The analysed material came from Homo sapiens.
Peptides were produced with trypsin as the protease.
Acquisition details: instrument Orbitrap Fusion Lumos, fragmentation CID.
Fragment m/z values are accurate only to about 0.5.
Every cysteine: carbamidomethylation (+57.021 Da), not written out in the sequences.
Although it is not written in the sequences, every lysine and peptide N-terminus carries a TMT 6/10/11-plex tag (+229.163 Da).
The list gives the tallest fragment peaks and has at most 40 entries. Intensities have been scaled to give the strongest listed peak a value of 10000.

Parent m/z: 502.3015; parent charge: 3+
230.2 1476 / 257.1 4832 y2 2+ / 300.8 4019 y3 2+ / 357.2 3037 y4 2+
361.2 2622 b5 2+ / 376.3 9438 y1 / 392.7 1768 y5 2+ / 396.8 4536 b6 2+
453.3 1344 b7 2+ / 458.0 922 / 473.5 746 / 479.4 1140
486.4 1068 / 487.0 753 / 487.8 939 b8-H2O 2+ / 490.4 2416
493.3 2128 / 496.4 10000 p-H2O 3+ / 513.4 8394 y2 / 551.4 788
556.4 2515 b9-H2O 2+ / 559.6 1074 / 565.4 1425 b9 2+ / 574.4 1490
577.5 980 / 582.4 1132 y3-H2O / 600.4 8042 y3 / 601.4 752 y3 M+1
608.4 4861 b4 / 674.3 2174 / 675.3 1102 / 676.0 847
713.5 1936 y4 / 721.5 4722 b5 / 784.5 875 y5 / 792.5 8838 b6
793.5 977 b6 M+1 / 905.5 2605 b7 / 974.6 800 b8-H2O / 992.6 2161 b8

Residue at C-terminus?
The residue is lysine (K).

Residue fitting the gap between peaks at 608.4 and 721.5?
Peak-to-peak difference 113.1; matches leucine or isoleucine (L/I), residue mass 113.1.

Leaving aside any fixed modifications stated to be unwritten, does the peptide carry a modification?
No reportable modification.

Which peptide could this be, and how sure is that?
- GSSFIALSHK - 99%